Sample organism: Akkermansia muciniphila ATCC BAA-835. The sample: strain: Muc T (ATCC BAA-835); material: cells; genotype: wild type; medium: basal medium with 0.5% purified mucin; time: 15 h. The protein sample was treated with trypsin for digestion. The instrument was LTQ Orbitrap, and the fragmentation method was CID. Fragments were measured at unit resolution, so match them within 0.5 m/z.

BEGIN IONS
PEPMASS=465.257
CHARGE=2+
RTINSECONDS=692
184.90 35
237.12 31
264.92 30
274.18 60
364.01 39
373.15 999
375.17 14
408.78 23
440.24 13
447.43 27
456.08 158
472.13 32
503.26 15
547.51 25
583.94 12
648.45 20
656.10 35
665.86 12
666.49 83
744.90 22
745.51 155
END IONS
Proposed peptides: {"IAPTGTDVR": "very high, 99%"}
Mods: none
Calculated mass: 928.4978 Da
Share of listed intensity explained: 83%
Cleavages seen: 5 of 8
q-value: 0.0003
Source protein: Valine--tRNA ligase (valS, B2UMS7)
Taxon: Akkermansia muciniphila
Observed mass: 928.499 Da
Order not fixed by the main ion series: P3-T4, T6-D7, V8-R9
Ion assignments:
y(2) 274.18
y(5) 547.51
y(7) 745.51
y(7)++ 373.15
y(8)++ 408.78
b(2) 184.90
b(5) 440.24
b(7) 656.10
y(4)-H2O 472.13
p-H2O++ 456.08